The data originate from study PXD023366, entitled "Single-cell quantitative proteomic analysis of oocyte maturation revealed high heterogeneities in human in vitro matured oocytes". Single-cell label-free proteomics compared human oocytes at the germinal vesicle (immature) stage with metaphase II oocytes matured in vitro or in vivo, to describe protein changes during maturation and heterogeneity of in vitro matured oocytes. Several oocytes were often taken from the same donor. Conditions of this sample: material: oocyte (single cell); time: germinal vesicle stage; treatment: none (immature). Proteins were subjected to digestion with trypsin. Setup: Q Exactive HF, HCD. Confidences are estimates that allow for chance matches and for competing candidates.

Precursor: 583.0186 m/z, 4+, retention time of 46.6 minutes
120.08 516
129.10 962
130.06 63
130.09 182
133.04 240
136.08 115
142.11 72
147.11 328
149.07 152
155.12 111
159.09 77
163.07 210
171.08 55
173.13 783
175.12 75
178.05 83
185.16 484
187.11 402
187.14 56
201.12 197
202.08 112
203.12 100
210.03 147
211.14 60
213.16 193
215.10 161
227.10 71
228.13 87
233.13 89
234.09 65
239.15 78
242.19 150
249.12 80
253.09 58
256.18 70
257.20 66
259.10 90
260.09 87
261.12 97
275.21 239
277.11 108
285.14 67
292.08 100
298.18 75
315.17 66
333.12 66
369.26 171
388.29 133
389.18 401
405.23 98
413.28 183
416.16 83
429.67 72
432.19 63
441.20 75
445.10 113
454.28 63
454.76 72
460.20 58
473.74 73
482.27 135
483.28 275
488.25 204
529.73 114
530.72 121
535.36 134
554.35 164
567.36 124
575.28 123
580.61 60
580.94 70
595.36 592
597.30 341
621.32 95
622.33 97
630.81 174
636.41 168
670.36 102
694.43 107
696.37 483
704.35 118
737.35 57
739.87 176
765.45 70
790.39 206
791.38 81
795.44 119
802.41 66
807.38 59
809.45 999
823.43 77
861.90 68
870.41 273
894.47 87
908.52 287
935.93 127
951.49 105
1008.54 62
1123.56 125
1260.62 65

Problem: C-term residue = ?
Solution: K, lysine.

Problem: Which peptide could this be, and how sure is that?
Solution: EVDVM[+15.9949]C[+57.0215]TAFHDNEETFLKK, probability 99%

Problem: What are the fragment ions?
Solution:
y1: 147.11
y2: 275.21
y3: 388.29
y4: 535.36
y5: 636.41
y6: 765.45
y8: 1008.54
y9: 1123.56
y10: 1260.62
y10++: 630.81
y11++: 704.35
y12++: 739.87
y13++: 790.39
y14++: 870.41
y14+++: 580.61
y1-H2O: 129.10
y1-NH3: 130.09
y2-H2O: 257.20
y14-NH3++: 861.90
a2: 201.12
int(C[+57.0215]TA): 333.12
imm(F): 120.08
imm(C(cam)): 133.04
y14+++ isotope: 580.94